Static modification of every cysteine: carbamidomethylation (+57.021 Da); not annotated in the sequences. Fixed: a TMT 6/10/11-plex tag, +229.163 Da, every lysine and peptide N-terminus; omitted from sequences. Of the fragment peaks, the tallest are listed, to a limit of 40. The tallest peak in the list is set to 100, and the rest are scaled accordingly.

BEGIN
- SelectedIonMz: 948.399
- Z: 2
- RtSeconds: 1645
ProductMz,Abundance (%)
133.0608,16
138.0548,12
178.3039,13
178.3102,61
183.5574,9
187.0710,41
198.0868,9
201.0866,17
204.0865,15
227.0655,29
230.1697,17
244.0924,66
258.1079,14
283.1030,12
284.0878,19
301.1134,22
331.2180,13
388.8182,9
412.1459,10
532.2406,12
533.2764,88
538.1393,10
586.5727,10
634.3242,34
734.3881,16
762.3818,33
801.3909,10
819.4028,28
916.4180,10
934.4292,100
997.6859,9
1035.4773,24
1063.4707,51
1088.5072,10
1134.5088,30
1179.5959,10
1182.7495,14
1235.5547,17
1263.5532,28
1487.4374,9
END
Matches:
  TSDTQGDEAEAGEGGEN | high, 99%
PTMs: only the fixed ones
Chemical formula: C70[13C]4H115N20[15N]O37
Calculated mass: 1894.7867 Da
Matched intensity: 71%
Bonds covered: 10 of 16
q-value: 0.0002
Protein match: 14-3-3 protein zeta/delta (Ywhaz, P63101)
Taxon: Mus musculus
Stretches of unproven order: S2-D3, A11-E16
Assigned peaks: 934.4292 = b7 | 533.2764 = b3 | 244.0924 = y2-H2O | 1063.4707 = b8 | 187.0710 = internal GE | 634.3242 = b4 | 762.3818 = b5 | 1134.5088 = b9 | 819.4028 = b6 | 1263.5532 = b10 | 1035.4773 = a8 | 301.1134 = y3-H2O | 230.1697 = whole tag | 201.0866 = internal EA | 1235.5547 = a10 | 734.3881 = a5 | 133.0608 = y1 | 258.1079 = internal EAG | 331.2180 = b1 | 916.4180 = b7-H2O | 801.3909 = b6-H2O

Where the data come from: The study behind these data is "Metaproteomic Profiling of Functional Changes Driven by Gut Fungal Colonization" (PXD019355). Taxonomy: Mus musculus. Conditions of this sample: material: jejunal tissue. The protease here was trypsin. Acquisition: HCD on Orbitrap Fusion Lumos.